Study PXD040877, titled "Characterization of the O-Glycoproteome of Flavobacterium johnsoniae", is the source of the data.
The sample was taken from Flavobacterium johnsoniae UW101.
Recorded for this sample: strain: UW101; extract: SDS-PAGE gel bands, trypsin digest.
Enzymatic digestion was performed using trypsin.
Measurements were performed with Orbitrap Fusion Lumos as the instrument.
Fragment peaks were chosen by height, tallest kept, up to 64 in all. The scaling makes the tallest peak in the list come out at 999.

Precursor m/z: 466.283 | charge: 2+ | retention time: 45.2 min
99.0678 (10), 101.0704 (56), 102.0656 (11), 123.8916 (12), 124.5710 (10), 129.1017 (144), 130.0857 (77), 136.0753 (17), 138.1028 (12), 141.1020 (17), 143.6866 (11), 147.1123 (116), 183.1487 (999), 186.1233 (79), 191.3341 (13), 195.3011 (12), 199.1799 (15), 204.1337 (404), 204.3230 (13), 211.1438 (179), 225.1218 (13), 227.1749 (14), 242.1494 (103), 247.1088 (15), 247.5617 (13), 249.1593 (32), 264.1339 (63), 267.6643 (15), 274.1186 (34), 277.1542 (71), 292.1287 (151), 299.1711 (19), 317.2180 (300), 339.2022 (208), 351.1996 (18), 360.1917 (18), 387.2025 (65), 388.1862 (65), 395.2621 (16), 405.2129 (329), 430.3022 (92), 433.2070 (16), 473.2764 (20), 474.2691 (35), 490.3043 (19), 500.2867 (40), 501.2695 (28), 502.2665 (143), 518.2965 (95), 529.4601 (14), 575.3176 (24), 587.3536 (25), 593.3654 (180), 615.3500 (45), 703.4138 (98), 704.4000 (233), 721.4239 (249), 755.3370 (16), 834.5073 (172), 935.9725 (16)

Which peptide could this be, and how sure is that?
#1 PIQYLLGK	99%

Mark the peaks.
imm. Q (101.0704) | y1-H2O (129.1017) | y1-NH3 (130.0857) | imm. Y (136.0753) | y1 (147.1123) | a2 (183.1487) | y2-H2O (186.1233) | internal LL-CO (199.1799) | y2 (204.1337) | b2 (211.1438) | internal LL (227.1749) | internal IQ (242.1494) | internal YL-CO (249.1593) | internal QY-CO (264.1339) | internal YL (277.1542) | internal QY (292.1287) | y3 (317.2180) | b3 (339.2022) | internal IQY (405.2129) | y4 (430.3022) | a4 (474.2691) | b4 (502.2665) | internal IQYL (518.2965) | a5 (587.3536) | y5 (593.3654) | b5 (615.3500) | y6-NH3 (704.4000) | y6 (721.4239) | y7 (834.5073)